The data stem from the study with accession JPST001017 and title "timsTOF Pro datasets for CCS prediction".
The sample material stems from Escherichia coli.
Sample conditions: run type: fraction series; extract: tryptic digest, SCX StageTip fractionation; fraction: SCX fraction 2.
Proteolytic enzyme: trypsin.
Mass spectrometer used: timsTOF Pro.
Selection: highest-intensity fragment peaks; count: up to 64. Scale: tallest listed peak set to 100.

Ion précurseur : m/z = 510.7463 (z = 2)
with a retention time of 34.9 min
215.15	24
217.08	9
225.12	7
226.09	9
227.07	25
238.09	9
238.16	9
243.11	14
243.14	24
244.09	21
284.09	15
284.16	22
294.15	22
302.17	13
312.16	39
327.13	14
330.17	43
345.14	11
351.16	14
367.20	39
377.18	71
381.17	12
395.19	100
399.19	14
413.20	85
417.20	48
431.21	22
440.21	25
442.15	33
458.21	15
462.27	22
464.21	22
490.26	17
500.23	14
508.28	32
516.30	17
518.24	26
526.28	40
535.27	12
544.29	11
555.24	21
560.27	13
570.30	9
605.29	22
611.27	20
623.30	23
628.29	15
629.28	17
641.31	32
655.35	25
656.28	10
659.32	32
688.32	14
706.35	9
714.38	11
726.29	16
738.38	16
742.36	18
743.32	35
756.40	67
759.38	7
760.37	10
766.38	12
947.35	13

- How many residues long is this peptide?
  9 residues.

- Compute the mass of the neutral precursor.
  That works out to 1019.478 Da: (m/z − 1.00728) × 2.

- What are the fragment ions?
  413.20 = b(4)-H2O; 417.20 = internal-STLD; 330.17 = b(3); 526.28 = b(5)-H2O; 659.32 = b(6); 641.31 = b(6)-H2O; 243.14 = b(2); 431.21 = b(4); 244.09 = y(2)-NH3; 742.36 = b(7)-H2O; 516.30 = a(5); 302.17 = a(3); 544.29 = b(5); 760.37 = b(7); 225.12 = b(2)-H2O

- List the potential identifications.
  ELSTLDTQN (prob. 99%)

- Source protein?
  Bacterial non-heme ferritin (ftnA, P0A9A0), residues 157 to 165.

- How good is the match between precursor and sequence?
  The theoretical value, m/z 510.7458, yields a relative error of +0.9 ppm.